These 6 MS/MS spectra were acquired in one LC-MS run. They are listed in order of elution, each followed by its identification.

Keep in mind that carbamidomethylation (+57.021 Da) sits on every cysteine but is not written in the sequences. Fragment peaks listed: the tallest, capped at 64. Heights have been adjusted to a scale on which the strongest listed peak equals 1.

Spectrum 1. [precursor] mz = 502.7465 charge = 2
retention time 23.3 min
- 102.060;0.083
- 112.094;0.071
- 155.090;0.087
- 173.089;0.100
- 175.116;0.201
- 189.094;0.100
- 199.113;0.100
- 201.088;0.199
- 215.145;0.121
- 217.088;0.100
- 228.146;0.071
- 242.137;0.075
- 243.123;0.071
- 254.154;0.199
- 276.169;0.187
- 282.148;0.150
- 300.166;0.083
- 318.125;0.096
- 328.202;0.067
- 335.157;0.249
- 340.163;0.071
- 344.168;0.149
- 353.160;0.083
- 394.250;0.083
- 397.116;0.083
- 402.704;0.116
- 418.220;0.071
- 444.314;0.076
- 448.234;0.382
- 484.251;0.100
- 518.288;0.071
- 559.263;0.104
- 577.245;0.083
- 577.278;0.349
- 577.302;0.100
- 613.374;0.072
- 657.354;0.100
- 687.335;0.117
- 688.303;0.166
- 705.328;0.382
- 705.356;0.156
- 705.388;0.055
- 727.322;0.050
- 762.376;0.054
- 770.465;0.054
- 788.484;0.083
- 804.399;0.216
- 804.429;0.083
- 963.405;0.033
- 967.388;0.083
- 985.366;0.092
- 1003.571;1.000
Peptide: EAVQELCR (secure, 99%)
Protein: Serine peptidase inhibitor, Kazal type 5 (Spink5, Q148R4) | Residues whose order the peaks leave open: E1-A2, L6-C7
Labelled peaks: y1 175.116, y3 448.234, y4 577.278, y5 705.328, y6 804.399, y6^2 402.704, b2 201.088, y2-NH3 318.125, y4-H2O 559.263, y5-H2O 687.335, y5-NH3 688.303, y5-H2O^2 344.168, b3-H2O 282.148, a2 173.089

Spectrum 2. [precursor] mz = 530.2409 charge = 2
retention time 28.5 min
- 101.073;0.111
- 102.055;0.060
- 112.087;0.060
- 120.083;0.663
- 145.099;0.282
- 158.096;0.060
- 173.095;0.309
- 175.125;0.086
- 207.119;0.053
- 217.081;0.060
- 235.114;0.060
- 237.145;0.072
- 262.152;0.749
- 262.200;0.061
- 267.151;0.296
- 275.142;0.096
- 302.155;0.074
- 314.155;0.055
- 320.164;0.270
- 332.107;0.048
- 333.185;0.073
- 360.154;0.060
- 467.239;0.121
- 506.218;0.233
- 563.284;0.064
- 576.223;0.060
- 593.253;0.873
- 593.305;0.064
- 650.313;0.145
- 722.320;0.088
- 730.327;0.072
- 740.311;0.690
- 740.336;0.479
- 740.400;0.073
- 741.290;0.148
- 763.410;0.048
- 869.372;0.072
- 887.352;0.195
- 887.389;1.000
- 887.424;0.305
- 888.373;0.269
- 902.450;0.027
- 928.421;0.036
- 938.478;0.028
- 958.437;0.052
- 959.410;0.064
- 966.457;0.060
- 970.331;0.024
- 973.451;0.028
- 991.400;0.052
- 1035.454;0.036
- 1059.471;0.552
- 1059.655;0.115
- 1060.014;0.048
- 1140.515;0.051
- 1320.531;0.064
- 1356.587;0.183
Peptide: TAFFSEDSR (secure, 99%)
Protein: Cadherin-1 (Cdh1, P09803) | Residues whose order the peaks leave open: E6-D7, S8-R9
Labelled peaks: y2 262.152, y4 506.218, y5 593.253, y6 740.311, y7 887.389, y8 958.437, b2 173.095, b3 320.164, y3-NH3 360.154, y5-NH3 576.223, y6-H2O 722.320, y7-H2O 869.372, b3-H2O 302.155, a2 145.099, prec 1059.471, SE internal 217.081, SED internal 332.107, imm. E 102.055, imm. R-NH3 112.087, imm. F 120.083

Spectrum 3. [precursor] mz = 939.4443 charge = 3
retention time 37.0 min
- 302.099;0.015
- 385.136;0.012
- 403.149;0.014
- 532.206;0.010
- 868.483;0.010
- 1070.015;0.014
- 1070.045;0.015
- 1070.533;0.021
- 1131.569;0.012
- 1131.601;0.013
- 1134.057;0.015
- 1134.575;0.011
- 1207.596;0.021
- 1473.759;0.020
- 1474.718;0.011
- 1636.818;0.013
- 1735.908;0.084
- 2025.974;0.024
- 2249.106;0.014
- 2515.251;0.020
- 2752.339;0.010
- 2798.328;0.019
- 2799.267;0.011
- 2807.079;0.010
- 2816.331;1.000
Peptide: DGETFQLM(+15.99)ELYGREPDLSSDIKEK (probable, 90%)
Protein: Major urinary protein 20 (Mup20, Q5FW60) | Residues whose order the peaks leave open: D1-E3, M8-L10, G12-E14, P15-K24
Labelled peaks: y10 1131.601, y13 1473.759, y14 1636.818, y17 2025.974, y18^2 1070.045, y19^2 1134.057, y20^2 1207.596, y21 2515.251, b3 302.099, b4 403.149, y19-H2O 2249.106, b4-H2O 385.136, b5-H2O 532.206, prec 2816.331

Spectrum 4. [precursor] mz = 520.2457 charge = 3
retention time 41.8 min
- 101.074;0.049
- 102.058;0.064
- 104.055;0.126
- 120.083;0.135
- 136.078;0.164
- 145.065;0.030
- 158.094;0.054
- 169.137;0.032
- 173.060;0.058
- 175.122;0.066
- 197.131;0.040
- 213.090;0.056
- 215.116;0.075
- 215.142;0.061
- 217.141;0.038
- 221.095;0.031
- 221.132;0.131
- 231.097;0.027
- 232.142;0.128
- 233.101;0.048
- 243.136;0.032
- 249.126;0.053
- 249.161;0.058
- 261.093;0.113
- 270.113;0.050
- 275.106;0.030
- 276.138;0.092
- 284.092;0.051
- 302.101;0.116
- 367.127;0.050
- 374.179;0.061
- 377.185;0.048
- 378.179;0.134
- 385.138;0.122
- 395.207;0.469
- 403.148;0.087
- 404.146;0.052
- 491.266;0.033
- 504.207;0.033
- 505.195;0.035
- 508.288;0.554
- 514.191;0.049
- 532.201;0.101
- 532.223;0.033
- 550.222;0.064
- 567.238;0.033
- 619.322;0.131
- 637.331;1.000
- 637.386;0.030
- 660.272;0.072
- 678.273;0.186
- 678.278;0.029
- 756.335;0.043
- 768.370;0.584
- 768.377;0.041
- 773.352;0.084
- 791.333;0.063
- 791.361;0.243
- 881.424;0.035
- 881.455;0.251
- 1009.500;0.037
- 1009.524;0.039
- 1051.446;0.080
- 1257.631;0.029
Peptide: DGETFQLMELYGR (secure, 99%)
Residues whose order the peaks leave open: D1-G2
Labelled peaks: y1 175.122, y2 232.142, y3 395.207, y4 508.288, y5 637.331, y6 768.370, y7 881.455, y8 1009.524, y10 1257.631, b2 173.060, b3 302.101, b4 403.148, b5 550.222, b6 678.273, b7 791.361, b9 1051.446, y1-NH3 158.094, y2-NH3 215.116, y3-NH3 378.179, y4-NH3 491.266, y5-H2O 619.322, b3-H2O 284.092, b4-H2O 385.138, b5-H2O 532.201, b6-H2O 660.272, b7-H2O 773.352, ET-H2O internal 213.090, EL-CO internal 215.142, YG internal 221.095, TF-CO internal 221.132, ET internal 231.097, EL internal 243.136, TF internal 249.126, ME internal 261.093, FQ internal 276.138, LME internal 374.179, TFQ internal 377.185, imm. M 104.055, imm. F 120.083, imm. Y 136.078

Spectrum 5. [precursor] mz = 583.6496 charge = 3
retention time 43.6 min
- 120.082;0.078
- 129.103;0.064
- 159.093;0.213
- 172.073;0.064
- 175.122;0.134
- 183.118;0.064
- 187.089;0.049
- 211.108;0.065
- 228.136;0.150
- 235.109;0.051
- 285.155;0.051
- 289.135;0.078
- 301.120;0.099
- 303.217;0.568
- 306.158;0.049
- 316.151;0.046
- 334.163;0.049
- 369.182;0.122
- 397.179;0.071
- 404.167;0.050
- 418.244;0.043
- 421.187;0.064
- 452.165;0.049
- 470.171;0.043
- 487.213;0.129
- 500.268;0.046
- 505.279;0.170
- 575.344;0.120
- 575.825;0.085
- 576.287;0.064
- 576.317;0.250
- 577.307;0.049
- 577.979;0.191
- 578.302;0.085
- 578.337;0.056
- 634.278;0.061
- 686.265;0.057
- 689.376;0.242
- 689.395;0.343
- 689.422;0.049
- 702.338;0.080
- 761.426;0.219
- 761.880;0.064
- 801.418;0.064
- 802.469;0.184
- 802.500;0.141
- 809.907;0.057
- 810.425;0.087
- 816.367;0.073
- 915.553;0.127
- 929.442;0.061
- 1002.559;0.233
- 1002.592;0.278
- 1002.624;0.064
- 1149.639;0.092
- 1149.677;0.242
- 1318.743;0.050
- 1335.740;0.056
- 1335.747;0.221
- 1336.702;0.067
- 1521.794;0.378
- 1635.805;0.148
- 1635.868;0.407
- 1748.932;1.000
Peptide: INGEWFSILLASDKR (secure, 99%)
Protein: Major urinary protein 4 (Mup4, P11590) | Residues whose order the peaks leave open: none
Labelled peaks: y1 175.122, y2 303.217, y3 418.244, y4 505.279, y5 576.317, y6 689.395, y7 802.469, y8 915.553, y9 1002.592, y10 1149.677, y10^2 575.344, y11 1335.740, y13 1521.794, y13^2 761.426, y14 1635.868, b2 228.136, b3 285.155, y11-NH3 1318.743, y14-NH3^2 809.907, b2-NH3 211.108, b4-NH3 397.179, b7-H2O 816.367, b8-H2O 929.442, prec-NH3^3 577.979, NG internal 172.073, FS internal 235.109, WFS internal 421.187, imm. F 120.082, imm. W 159.093

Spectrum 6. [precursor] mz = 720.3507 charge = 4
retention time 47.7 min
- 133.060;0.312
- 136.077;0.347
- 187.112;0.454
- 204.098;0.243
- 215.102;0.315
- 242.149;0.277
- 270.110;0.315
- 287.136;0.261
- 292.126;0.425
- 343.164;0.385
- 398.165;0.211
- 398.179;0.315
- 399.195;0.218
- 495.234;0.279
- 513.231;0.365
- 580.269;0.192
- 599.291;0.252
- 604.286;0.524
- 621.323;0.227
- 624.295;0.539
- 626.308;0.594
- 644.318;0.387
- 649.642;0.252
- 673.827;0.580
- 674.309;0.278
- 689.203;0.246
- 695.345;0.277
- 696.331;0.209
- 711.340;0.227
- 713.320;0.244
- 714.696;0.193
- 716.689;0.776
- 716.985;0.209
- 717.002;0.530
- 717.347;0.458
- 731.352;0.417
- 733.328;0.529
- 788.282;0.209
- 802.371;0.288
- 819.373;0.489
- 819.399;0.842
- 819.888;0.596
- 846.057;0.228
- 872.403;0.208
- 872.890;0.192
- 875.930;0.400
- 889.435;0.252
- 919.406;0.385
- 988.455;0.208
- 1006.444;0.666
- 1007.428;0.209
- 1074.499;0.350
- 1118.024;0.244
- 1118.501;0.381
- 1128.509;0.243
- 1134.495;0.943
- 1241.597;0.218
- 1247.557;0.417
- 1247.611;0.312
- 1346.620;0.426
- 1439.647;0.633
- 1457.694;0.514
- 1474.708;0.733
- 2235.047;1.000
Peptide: DVQSTLSPGDQLYQVIQSWEHYRE (secure, 99%)
Protein: Peptidoglycan recognition protein 1 (Pglyrp1, O88593) | Residues whose order the peaks leave open: D1-V2, S4-L6, P8-Q11, H21-E24
Labelled peaks: y4 604.286, y5 733.328, y6 919.406, y7 1006.444, y8 1134.495, y9 1247.557, y9^2 624.295, y10^2 673.827, y11 1474.708, y12^2 819.399, y13^2 875.930, y17^2 1074.499, y17^3 716.689, y18 2235.047, y18^2 1118.024, b2 215.102, b3 343.164, b6 644.318, b7 731.352, b11 1128.509, b12 1241.597, y2-NH3 287.136, y11-NH3 1457.694, y15-H2O^2 988.455, b5-H2O 513.231, b6-H2O 626.308, QL internal 242.149, PGD internal 270.110, YQ internal 292.126, PGDQ internal 398.165, PGDQLY internal 674.309, imm. Y 136.077

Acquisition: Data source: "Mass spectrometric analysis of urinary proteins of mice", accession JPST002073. Sample origin: Mus musculus. The study identifies urinary proteins that rise when proximal tubular endocytic uptake via megalin is lost. Urine from conditional megalin knockout mice was compared with control mice, and urine from cilastatin-treated C57BL/6J mice with vehicle-treated mice, with four mice per group and two injections per sample. Conditions of this sample: material: urine. Proteins were cut into peptides with trypsin. The peptides were measured on TripleTOF 5600.